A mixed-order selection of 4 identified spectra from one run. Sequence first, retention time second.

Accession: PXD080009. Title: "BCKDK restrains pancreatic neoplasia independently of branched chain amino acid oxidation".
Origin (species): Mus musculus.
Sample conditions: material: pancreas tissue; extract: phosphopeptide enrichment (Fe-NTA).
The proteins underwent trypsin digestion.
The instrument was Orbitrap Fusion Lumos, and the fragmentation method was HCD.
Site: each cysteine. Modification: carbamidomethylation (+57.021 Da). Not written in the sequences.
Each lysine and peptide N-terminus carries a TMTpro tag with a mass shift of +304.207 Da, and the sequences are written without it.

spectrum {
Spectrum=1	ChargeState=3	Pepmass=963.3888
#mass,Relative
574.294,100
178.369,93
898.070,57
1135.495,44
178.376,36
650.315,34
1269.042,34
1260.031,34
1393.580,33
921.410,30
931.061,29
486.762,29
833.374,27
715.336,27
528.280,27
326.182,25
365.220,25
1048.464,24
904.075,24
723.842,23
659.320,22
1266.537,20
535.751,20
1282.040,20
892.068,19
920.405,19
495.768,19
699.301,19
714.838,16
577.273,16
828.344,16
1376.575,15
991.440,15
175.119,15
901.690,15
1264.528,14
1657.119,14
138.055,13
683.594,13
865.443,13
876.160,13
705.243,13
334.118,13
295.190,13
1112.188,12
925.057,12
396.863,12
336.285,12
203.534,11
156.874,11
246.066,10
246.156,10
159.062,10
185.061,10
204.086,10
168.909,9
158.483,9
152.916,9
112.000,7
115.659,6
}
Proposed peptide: QRAS[Phospho]QDT[Phospho]EDEESGASGSDSGSPAR, probability 0.99
Peak annotations: 175.119 (y_1) | 246.156 (y_2) | 295.190 (b_2++) | 326.182 (y_3-NH3) | 365.220 (b_4-H3PO4++) | 486.762 (b_6-H3PO4++) | 535.751 (b_6++) | 574.294 (y_6) | 577.273 (b_7-H3PO4++) | 699.301 (b_9-H3PO4++) | 828.344 (b_11-H3PO4++) | 833.374 (y_9) | 920.405 (y_10) | 991.440 (y_11) | 1048.464 (y_12) | 1135.495 (y_13) | 1264.528 (y_14) | 1393.580 (y_15)
Eluted at 32.2 min

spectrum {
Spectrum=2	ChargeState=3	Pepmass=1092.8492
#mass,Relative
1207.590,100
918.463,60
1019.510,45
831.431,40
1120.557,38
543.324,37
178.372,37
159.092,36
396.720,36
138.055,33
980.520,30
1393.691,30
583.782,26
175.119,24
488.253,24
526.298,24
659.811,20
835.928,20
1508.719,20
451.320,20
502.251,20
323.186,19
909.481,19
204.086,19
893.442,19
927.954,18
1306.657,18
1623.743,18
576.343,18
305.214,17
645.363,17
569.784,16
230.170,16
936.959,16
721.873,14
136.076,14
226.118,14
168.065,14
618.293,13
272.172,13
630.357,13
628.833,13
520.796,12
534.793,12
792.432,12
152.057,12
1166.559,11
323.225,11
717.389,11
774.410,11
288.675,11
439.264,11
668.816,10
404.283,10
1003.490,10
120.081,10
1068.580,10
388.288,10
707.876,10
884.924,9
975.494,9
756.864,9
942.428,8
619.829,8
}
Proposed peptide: RDS[Phospho]FLYSTWLDDSVSTTSGGSSPGLTR, probability 0.99
Peak annotations: 120.081 (imm F) | 136.076 (imm Y) | 159.092 (imm W) | 175.119 (y_1) | 288.675 (b_2++) | 305.214 (cleaved tag) | 323.186 (b_3-H3PO4++) | 396.720 (b_4-H3PO4++) | 488.253 (int. STWL) | 502.251 (b_5++) | 526.298 (y_5-NH3) | 534.793 (b_6-H3PO4++) | 543.324 (y_5) | 576.343 (b_2) | 583.782 (b_6++) | 618.293 (b_7-H2O++) | 628.833 (b_8-H3PO4++) | 630.357 (y_6) | 645.363 (b_3-H3PO4) | 668.816 (b_8-H2O++) | 717.389 (y_7) | 721.873 (b_9-H3PO4++) | 774.410 (y_8) | 792.432 (b_4-H3PO4) | 831.431 (y_9) | 835.928 (b_11-H3PO4++) | 884.924 (b_11++) | 893.442 (b_12-H3PO4++) | 918.463 (y_10) | 936.959 (b_13-H3PO4++) | 942.428 (b_12++) | 975.494 (a_5) | 1003.490 (b_5) | 1019.510 (y_11) | 1068.580 (b_6-H3PO4) | 1120.557 (y_12) | 1166.559 (b_6) | 1207.590 (y_13) | 1306.657 (y_14) | 1393.691 (y_15) | 1508.719 (y_16) | 1623.743 (y_17)
Eluted at 141.6 min

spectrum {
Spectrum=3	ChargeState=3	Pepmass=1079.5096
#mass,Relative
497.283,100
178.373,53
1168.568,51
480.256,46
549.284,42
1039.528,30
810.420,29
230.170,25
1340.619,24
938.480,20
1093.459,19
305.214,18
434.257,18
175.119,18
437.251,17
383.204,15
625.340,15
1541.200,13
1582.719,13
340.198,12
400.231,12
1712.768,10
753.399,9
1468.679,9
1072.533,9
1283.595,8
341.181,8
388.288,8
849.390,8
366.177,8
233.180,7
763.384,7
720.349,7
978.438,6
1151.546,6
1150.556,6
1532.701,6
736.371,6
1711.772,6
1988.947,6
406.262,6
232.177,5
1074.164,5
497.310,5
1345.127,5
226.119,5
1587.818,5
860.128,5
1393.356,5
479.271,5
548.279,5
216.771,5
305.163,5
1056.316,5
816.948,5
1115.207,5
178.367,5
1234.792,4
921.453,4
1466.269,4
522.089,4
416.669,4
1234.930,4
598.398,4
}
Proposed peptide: EDGNEEDKENQGDETQGQQPPQR, probability 0.99
Peak annotations: 175.119 (y_1) | 226.119 (int. QP) | 305.214 (cleaved tag) | 383.204 (y_3-NH3) | 400.231 (y_3) | 406.262 (a_1) | 434.257 (b_1) | 479.271 (y_4-H2O) | 480.256 (y_4-NH3) | 497.283 (y_4) | 549.284 (b_2) | 625.340 (y_5) | 720.349 (b_4) | 736.371 (y_6-NH3) | 753.399 (y_6) | 763.384 (b_8++) | 810.420 (y_7) | 849.390 (b_5) | 921.453 (y_8-NH3) | 938.480 (y_8) | 978.438 (b_6) | 1039.528 (y_9) | 1072.533 (y_16++) | 1093.459 (b_7) | 1150.556 (y_10-H2O) | 1151.546 (y_10-NH3) | 1168.568 (y_10) | 1283.595 (y_11) | 1340.619 (y_12) | 1468.679 (y_13) | 1582.719 (y_14) | 1711.772 (y_15) | 1712.768 (y_15 iso1)
Eluted at 43.9 min

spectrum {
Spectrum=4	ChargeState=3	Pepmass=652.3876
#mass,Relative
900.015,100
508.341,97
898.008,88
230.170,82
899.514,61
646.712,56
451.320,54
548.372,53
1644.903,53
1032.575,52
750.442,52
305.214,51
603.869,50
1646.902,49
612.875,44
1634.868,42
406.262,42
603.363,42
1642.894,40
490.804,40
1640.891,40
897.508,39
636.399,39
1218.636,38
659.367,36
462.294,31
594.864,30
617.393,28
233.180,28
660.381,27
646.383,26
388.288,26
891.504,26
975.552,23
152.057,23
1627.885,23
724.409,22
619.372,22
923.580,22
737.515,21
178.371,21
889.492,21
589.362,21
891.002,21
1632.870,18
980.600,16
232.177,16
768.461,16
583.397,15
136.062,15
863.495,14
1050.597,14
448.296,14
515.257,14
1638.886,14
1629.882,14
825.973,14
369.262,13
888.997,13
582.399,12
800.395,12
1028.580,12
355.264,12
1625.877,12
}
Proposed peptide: KGEGPQNQGK, probability 0.99
Peak annotations: 305.214 (cleaved tag) | 369.262 (b_1++) | 451.320 (y_1) | 462.294 (b_3++) | 490.804 (b_4++) | 508.341 (y_2) | 603.363 (b_6++) | 603.869 (b_6++ iso1) | 619.372 (y_3-NH3) | 636.399 (y_3) | 646.383 (precursor-H2O+++) | 646.712 (precursor-NH3+++) | 660.381 (b_7++) | 724.409 (b_8++) | 737.515 (b_1) | 750.442 (y_4) | 923.580 (b_3) | 975.552 (y_6) | 980.600 (b_4) | 1032.575 (y_7) | 1218.636 (y_9)
Eluted at 44.1 min